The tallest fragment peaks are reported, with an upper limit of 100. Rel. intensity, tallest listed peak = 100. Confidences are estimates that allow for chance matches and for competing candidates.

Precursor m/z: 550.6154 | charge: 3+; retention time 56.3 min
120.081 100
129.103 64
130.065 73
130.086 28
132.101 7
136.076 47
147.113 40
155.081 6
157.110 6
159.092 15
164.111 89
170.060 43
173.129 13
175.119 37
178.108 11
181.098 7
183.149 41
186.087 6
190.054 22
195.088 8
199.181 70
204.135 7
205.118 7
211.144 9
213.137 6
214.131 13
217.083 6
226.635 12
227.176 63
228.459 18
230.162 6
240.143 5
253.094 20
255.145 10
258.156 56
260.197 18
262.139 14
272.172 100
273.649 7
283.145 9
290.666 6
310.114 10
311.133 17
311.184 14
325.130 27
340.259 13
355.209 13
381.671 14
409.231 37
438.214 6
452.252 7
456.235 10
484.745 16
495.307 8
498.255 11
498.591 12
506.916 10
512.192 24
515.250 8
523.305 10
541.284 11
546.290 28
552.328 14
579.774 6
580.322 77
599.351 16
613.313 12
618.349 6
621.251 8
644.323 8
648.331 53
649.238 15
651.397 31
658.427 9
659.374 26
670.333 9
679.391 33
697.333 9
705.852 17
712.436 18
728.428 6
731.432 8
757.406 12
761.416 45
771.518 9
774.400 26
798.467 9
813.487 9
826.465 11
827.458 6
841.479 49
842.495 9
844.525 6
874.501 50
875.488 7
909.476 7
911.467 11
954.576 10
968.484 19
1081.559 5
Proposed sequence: GQPLYLSCELNKER
Probability: 0.90
Alternatives: none
PTMs: none | Theoretical neutral mass: 1648.8243 Da | Bond coverage: 5 of 13 | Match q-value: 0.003
Explained peaks:
- 136.08: imm(Y)
- 175.12: y1
- 186.09: b2
- 255.15: a3
- 273.65: y4(2+)
- 283.15: b3
- 541.28: b5-H2O
- 546.29: y4
- 659.37: y5

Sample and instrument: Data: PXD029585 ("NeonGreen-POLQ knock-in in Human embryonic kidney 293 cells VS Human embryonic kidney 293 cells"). The specimen is from Homo sapiens. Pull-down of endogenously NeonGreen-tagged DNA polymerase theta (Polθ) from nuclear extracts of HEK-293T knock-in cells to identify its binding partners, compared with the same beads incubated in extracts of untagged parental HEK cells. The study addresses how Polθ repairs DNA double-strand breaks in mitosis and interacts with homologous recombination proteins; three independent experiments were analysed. The sample: strain: HEK-293T; material: nuclear extract; extract: mNeonGreen-Trap immunoprecipitation. The protease used was trypsin. Tandem mass spectra were obtained on Orbitrap Exploris 480 by means of HCD fragmentation.